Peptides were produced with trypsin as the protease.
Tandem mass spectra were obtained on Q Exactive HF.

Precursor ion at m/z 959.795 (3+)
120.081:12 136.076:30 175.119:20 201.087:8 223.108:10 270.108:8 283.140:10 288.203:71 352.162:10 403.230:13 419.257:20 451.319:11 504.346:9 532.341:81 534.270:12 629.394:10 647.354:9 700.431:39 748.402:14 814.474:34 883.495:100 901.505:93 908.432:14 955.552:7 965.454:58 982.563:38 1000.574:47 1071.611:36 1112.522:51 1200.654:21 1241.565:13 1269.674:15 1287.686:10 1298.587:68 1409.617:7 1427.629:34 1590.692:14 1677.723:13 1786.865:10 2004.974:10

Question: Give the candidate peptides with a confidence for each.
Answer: [TMTpro]-NLPANSVAESYEGEFGC[Carbamidomethyl]TLMDLR (99%)

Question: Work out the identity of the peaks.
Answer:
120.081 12 imm(F)
136.076 30 imm(Y)
175.119 20 y(1)
201.087 8 internal AE
223.108 10 unassigned
270.108 8 unassigned
283.140 10 internal PAN
288.203 71 y(2)
352.162 10 unassigned
403.230 13 y(3)
419.257 20 b(1)
451.319 11 unassigned
504.346 9 a(2)
532.341 81 b(2)
534.270 12 y(4)
629.394 10 b(3)
647.354 9 y(5)
700.431 39 b(4)
748.402 14 y(6)
814.474 34 b(5)
883.495 100 b(6)-H2O
901.505 93 b(6)
908.432 14 y(7)
955.552 7 unassigned
965.454 58 y(8)
982.563 38 b(7)-H2O
1000.574 47 b(7)
1071.611 36 b(8)
1112.522 51 y(9)
1200.654 21 b(9)
1241.565 13 y(10)
1269.674 15 b(10)-H2O
1287.686 10 b(10)
1298.587 68 y(11)
1409.617 7 y(12)-H2O
1427.629 34 y(12)
1590.692 14 y(13)
1677.723 13 y(14)
1786.865 10 unassigned
2004.974 10 unassigned